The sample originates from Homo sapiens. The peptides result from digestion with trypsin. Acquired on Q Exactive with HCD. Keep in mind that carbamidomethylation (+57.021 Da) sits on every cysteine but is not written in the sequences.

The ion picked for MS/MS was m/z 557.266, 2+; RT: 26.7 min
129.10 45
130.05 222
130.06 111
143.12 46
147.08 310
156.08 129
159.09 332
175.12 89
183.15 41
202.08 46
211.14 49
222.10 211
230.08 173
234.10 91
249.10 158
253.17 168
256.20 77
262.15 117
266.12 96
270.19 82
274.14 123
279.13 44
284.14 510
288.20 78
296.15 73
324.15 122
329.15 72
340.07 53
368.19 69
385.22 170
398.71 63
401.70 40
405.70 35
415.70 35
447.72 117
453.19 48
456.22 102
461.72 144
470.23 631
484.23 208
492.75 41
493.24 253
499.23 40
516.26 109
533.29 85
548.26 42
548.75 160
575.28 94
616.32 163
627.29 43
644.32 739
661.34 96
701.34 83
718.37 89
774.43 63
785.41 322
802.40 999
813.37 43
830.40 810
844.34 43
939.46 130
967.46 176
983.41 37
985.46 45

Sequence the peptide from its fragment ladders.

At charge 2+, a precursor m/z of 557.266 gives a neutral mass of 1112.517 Da.

Take water plus a proton (19.018) as the start and read the y series from the C-terminus:
y1 147.08: +128.06 = Q
y2 284.14: +137.06 = H
y? 844.34: +560.20 = an open gap
From the last y ion up to MH+: 269.18 = a gap consistent with L/I + R

From a start of one proton (1.007), the b ions read from the N-terminal end:
b2 270.19: +269.18 = a gap consistent with L/I + R
b3 385.22: +115.03 = D
b4 516.26: +131.04 = M
b5 644.32: +128.06 = Q
b6 830.40: +186.08 = W
b7 967.46: +137.06 = H
(MH+ - H2O) less the final b ion: 128.05 = Q

Sequence with mass gaps: <gap 269.18>DMQWHQ.

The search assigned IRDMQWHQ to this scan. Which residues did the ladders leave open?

The gap of 269.18 is IR, calculated 269.185.
The peptide's calculated mass is 1112.519 Da.

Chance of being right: 0.99
Peak identities: 802.40 [a6], 830.40 [b6], 644.32 [b5], 284.14 [y2], 159.09 [imm W], 147.08 [y1], 130.05 [y1-NH3], 484.23 [b7++], 967.46 [b7], 385.22 [b3], 253.17 [b2-NH3], 616.32 [a5], 548.75 [p-NH3++], 939.46 [a7], 324.15 [internal WH], 516.26 [b4], 266.12 [y2-H2O], 270.19 [b2], 296.15 [internal WH-CO], 368.19 [b3-NH3], 453.19 [y3-NH3], 627.29 [b5-NH3], 844.34 [y6], 813.37 [b6-NH3], 548.26 [p-H2O++], 499.23 [b4-NH3], 983.41 [y7-NH3], 415.70 [b6++]